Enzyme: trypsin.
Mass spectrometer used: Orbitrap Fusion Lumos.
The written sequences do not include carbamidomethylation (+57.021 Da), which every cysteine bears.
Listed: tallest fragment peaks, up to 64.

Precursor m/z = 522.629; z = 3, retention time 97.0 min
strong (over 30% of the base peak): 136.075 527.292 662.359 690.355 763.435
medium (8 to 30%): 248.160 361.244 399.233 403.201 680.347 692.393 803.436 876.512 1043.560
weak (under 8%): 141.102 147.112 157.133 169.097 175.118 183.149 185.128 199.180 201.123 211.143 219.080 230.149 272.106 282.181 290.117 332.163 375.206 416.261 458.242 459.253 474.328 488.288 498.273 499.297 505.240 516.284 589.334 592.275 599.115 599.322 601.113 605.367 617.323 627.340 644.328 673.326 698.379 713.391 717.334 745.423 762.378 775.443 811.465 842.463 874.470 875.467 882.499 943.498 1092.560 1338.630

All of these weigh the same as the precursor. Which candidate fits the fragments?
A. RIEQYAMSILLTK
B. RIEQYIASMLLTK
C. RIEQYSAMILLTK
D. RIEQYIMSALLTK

Pick B, RIEQYIASMLLTK.

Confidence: 99%
Peaks accounted for: 136.075 Y immonium | 147.112 y1 | 157.133 int IA-CO | 185.128 int IA | 219.080 int SM | 230.149 y2-H2O | 248.160 y2 | 272.106 int ASM-H2O | 290.117 int ASM | 332.163 int SML | 361.244 y3 | 399.233 b3 | 403.201 int IASM | 474.328 y4 | 499.297 a4 | 527.292 b4 | 605.367 y5 | 662.359 a5 | 673.326 b5-NH3 | 690.355 b5 | 692.393 y6 | 745.423 y7-H2O | 763.435 y7 | 775.443 a6 | 803.436 b6 | 874.470 b7 | 876.512 y8 | 943.498 b8-H2O | 1092.560 b9